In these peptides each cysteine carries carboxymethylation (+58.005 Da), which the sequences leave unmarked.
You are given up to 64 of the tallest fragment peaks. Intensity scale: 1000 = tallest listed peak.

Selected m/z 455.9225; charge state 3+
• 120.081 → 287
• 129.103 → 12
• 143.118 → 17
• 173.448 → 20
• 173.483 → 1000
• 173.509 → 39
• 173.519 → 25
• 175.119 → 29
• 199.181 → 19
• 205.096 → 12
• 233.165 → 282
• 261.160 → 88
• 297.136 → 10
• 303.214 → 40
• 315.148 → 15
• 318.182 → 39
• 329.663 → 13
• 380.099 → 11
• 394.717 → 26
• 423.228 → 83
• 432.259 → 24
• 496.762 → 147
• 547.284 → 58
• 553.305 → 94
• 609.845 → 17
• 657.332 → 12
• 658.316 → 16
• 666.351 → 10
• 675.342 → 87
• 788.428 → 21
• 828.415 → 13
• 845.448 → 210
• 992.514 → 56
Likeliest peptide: FLLFGLQDEKR (0.99)
Elemental formula: C64H100N16O17
Theoretical neutral mass: 1364.7452 Da
Precursor neutral mass: 1364.746 Da
Peak identities: 175.119 is y_1 +R | 303.214 is y_2 +K | 432.259 is y_3 +E | 547.284 is y_4 +D | 675.342 is y_5 +Q | 788.428 is y_6 +L | 394.717 is y_6^2+ | 845.448 is y_7 +G | 423.228 is y_7^2+ | 992.514 is y_8 +F | 496.762 is y_8^2+ | 553.305 is y_9^2+ +L | 609.845 is y_10^2+ +L | 261.160 is b_2 +FL | 657.332 is y_5-H2O | 658.316 is y_5-NH3 | 329.663 is y_5-NH3^2+ | 828.415 is y_7-NH3 | 233.165 is a_2 | 205.096 is internal-FG | 318.182 is internal-LFG | 120.081 is imm F

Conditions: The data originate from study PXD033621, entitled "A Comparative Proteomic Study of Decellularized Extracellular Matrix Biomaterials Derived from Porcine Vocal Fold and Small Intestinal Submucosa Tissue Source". Sample from Sus scrofa. Experimental condition: material: small intestinal submucosa; treatment: decellularized (commercial). Digestion was done with trypsin. Instrument of acquisition: Orbitrap Fusion.